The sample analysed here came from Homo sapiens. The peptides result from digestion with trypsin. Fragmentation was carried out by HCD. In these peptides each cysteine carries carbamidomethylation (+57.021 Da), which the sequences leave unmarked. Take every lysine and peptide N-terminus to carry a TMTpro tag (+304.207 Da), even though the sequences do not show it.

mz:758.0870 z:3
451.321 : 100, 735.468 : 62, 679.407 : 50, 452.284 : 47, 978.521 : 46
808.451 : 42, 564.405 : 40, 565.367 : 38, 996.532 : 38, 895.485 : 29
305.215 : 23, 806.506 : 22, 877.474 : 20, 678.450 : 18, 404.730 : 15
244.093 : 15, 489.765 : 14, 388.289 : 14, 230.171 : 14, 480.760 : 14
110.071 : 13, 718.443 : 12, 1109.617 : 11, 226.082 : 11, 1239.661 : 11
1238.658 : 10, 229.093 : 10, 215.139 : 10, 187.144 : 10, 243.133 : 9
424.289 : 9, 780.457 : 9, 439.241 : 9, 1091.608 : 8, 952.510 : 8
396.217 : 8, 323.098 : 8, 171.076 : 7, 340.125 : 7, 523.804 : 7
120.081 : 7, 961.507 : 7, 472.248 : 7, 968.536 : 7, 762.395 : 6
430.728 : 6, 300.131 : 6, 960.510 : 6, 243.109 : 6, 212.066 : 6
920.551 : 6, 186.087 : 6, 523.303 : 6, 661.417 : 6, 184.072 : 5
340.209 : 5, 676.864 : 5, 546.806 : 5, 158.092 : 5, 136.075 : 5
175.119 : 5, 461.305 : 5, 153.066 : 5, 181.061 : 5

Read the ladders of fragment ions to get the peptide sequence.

A neutral mass of 2271.239 Da follows from the precursor at m/z 758.0870 with charge 3+.

y series | from C-terminus | start H2O + H+ (19.018):
y1 451.321: +432.303 = K(+304.21)
y2 564.405: +113.084 = L/I
y3 678.450: +114.045 = N
y4 735.468: +57.018 = G
y5 806.506: +71.038 = A
y6 920.551: +114.045 = N
Interval from the last y ion to the full peptide (MH+): 1351.70 = residues not identified by this step

b ions read from the N-terminal end; the starting point is a proton (1.007):
b1 452.284: +451.277 = F with the terminal +304.21
b2 565.367: +113.083 = L/I
b3 679.407: +114.040 = N
b4 808.451: +129.044 = E
b5 895.485: +87.034 = S
b6 996.532: +101.047 = T
b7 1109.617: +113.085 = L/I
b8 1238.658: +129.041 = E

Joining the ladders at b 1238.658 and y 920.551: 114.04 = N

The peptide that matches is FLNESTLENNAGNLK, with a calculated mass of 2271.236 Da. The ladders do not distinguish L from I.

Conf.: 0.99
Interpreted peaks: [(120.081, "imm F"), (158.092, "int NA-CO"), (186.087, "int NA"), (187.144, "int TL-CO"), (215.139, "int TL"), (226.082, "int NE-H2O"), (229.093, "int NN"), (243.109, "int NAG"), (243.133, "int LE"), (244.093, "int NE"), (300.131, "int NNA"), (305.215, "tag ion"), (424.289, "a1"), (451.321, "y1"), (452.284, "b1"), (564.405, "y2"), (565.367, "b2"), (661.417, "y3-NH3"), (678.450, "y3"), (679.407, "b3"), (718.443, "y4-NH3"), (735.468, "y4"), (780.457, "a4"), (806.506, "y5"), (808.451, "b4"), (877.474, "b5-H2O"), (895.485, "b5"), (920.551, "y6"), (968.536, "a6"), (978.521, "b6-H2O"), (996.532, "b6"), (1091.608, "b7-H2O"), (1109.617, "b7"), (1238.658, "b8"), (1239.661, "b8 13C")]